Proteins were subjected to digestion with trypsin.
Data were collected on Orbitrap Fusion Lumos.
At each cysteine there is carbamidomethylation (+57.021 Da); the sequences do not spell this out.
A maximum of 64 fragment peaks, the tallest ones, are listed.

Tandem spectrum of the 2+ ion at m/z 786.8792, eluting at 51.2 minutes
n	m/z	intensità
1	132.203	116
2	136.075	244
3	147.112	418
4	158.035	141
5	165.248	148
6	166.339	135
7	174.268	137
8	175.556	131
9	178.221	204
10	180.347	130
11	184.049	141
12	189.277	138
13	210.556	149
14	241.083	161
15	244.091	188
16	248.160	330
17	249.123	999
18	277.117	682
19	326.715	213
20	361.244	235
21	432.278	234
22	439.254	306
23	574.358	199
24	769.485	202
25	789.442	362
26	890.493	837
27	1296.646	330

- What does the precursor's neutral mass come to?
  The value is 1571.744 Da, the product of (m/z − 1.00728) and 2.

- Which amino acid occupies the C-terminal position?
  K, lysine.

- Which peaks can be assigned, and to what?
  136.08 = immonium Y, 147.11 = y1, 244.09 = internal-EN, 248.16 = y2, 249.12 = a2, 277.12 = b2, 361.24 = y3, 574.36 = y5, 789.44 = y7, 890.49 = y8, 1296.65 = y11

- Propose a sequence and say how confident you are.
  1) FEENYTSQNVLTK (99%)

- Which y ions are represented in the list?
  y1, y2, y3, y5, y7, y8 and y11.